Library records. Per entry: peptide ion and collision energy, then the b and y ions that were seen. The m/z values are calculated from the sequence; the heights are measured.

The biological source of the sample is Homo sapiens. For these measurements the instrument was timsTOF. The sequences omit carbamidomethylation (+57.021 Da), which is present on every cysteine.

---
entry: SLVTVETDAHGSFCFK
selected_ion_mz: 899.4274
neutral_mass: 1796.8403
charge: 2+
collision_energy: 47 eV
moz: [300.192, 401.239, 629.350, 688.312, 745.334, 882.393, 1068.457, 1197.575, 1298.547]
RelativeIntensity: [8500, 4834, 3501, 9999, 9164, 6498, 9164, 6830, 5668]
ion: ["b3", "b4", "b6", "y5", "y6", "y7", "y9", "b12", "y11"]

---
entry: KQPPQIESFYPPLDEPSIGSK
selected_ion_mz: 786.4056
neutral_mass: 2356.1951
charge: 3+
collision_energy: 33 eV
moz: [521.774, 528.280, 570.301, 579.325, 588.335, 609.811, 651.832, 658.338, 692.409, 717.378, 821.452, 832.405, 908.484, 945.489, 977.483, 1042.542, 1055.552, 1139.594, 1218.615, 1302.658, 1449.726]
RelativeIntensity: [7465, 7260, 9999, 4453, 5000, 6782, 4245, 7397, 616, 2534, 3152, 3012, 3698, 4794, 2123, 4453, 4040, 3357, 3767, 3835, 2671]
ion: ["y10++", "b9++", "y11++", "b5", "y6", "b10++", "y12++", "b11++", "b6", "y7", "b7", "y8", "b8", "y9", "b17++", "y10", "b9", "y11", "b10", "y12", "y13"]

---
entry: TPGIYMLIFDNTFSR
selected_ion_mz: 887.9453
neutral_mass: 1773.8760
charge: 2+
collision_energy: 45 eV
moz: [256.129, 369.213, 409.219, 532.277, 624.310, 776.401, 886.405, 889.485, 999.489, 1036.554, 1112.573]
RelativeIntensity: [5410, 7143, 6225, 1224, 9184, 918, 4184, 1020, 5410, 9999, 5410]
ion: ["b3", "b4", "y3", "b5", "y5", "b7", "y7", "b8", "y8", "b9", "y9"]

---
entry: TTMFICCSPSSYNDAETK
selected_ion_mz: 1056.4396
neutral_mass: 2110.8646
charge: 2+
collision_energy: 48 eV
moz: [448.240, 481.212, 563.267, 594.296, 677.310, 754.326, 840.373, 927.405, 1001.389, 1111.490, 1198.522, 1358.553]
RelativeIntensity: [9247, 6415, 4665, 9999, 4582, 3415, 7499, 2834, 750, 8168, 2333, 6415]
ion: ["y4", "b4", "y5", "b5", "y6", "b6", "y7", "y8", "b8", "y10", "y11", "y12"]

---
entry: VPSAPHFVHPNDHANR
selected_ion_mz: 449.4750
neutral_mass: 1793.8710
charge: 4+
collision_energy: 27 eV
moz: [289.162, 360.199, 412.194, 497.258, 589.309, 603.792, 612.285, 672.321, 720.848, 726.328, 736.378, 799.882, 823.381, 848.409, 960.439, 1059.508]
RelativeIntensity: [9999, 7441, 720, 1920, 4960, 5122, 3840, 5200, 2719, 3520, 4799, 7358, 5600, 3999, 1680, 4480]
ion: ["y2", "y3", "y7++", "y4", "b6", "y10++", "y5", "y11++", "y12++", "y6", "b7", "y14++", "y7", "y15++", "y8", "y9"]

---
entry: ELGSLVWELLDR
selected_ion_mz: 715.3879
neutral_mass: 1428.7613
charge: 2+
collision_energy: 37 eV
moz: [387.187, 403.230, 500.271, 516.314, 599.340, 645.357, 831.436, 930.504, 1130.620, 1187.642]
RelativeIntensity: [9423, 8622, 7358, 4941, 3332, 6552, 8046, 9999, 7011, 1265]
ion: ["b4", "y3", "b5", "y4", "b6", "y5", "y6", "y7", "y9", "y10"]

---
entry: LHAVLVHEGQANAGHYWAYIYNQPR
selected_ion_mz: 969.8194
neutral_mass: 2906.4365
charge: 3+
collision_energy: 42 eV
moz: [251.150, 322.187, 421.256, 514.273, 534.340, 633.408, 677.337, 755.865, 770.467, 790.421, 849.429, 899.510, 912.434, 953.484, 1024.521, 1069.496, 1138.025, 1210.600, 1293.635, 1329.154]
RelativeIntensity: [3986, 6620, 9999, 5205, 3310, 3379, 2027, 6552, 3379, 5742, 3715, 3513, 4257, 3715, 2634, 6620, 8241, 6215, 5068, 5136]
ion: ["b2", "b3", "b4", "y4", "b5", "b6", "y5", "y11++", "b7", "y6", "b16++", "b8", "y15++", "y7", "y8", "y18++", "y19++", "y9", "y22++", "y23++"]

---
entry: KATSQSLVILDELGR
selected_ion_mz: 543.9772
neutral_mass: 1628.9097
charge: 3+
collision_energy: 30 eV
moz: [345.224, 474.267, 516.278, 589.294, 603.310, 702.378, 716.394, 815.462, 914.531, 928.546]
RelativeIntensity: [2118, 9999, 1805, 3855, 2707, 1841, 1771, 4062, 1111, 451]
ion: ["y3", "y4", "b5", "y5", "b6", "y6", "b7", "y7", "y8", "b9"]